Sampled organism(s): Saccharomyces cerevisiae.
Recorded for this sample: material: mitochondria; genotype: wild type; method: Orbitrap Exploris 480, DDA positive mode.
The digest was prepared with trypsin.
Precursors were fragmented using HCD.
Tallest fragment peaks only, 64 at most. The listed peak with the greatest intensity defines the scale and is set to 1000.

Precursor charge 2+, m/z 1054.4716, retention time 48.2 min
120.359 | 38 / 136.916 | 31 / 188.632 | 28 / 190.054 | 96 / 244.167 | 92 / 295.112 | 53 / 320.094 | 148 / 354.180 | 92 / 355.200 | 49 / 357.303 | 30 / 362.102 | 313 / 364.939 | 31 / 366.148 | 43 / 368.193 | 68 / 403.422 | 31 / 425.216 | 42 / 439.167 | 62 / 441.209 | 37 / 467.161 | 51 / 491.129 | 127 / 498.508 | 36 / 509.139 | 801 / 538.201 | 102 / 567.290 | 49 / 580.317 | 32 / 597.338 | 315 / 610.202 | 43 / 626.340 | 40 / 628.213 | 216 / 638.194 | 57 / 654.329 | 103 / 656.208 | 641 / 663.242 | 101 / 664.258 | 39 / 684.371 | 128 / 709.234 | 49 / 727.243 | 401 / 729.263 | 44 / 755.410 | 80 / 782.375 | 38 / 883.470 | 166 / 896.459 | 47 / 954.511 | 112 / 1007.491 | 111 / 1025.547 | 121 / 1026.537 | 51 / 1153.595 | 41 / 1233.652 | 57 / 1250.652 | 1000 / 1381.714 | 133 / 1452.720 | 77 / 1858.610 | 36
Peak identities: y2+ +PK 244.17 | y5+ +PQQ 597.34 | y6+ +S 684.37 | y7+ +A 755.41 | y9+ +GA 883.47 | y10+ +A 954.51 | y11+ +A 1025.55 | y13+ +GA 1153.60 | y14+ +P 1250.65 | y15+ +M 1381.71 | y16+ +A 1452.72 | b1+ +(ac)-M(ox) 190.05 | b3+ +DG 362.10 | b4+ +M(ox) 509.14 | b5+ +F 656.21 | b6+ +A 727.24 | y3-NH3+ 355.20 | y5-NH3+ 580.32 | b4-H2O+ 491.13 | b5-H2O+ 638.19 | b6-H2O+ 709.23 | a5+ 628.21 | internal-M(ox)F 295.11 | internal-DGM(ox) 320.09 | internal-PQQ 354.18 | internal-M(ox)FA 366.15 | internal-PGAAA 368.19 | internal-PGAAAG 425.22 | internal-SPQQ 441.21 | internal-DGM(ox)F 467.16
Candidates, best first:
- (ac)-M(ox)DGM(ox)FAMPGAAAGAASPQQPK	very high, 99%
Mods: acetylation on the N-terminus, oxidation on M1 and oxidation on M4
Molecular formula: C88H138N24O30S3
Mass error: +5.4 ppm
Cleavages seen: 14 of 20
Species: Saccharomyces cerevisiae
Neutral mass: 2106.929 Da
Residues whose order the peaks leave open: D2-G3, G9-A10, G13-A14, P17-Q19, P20-K21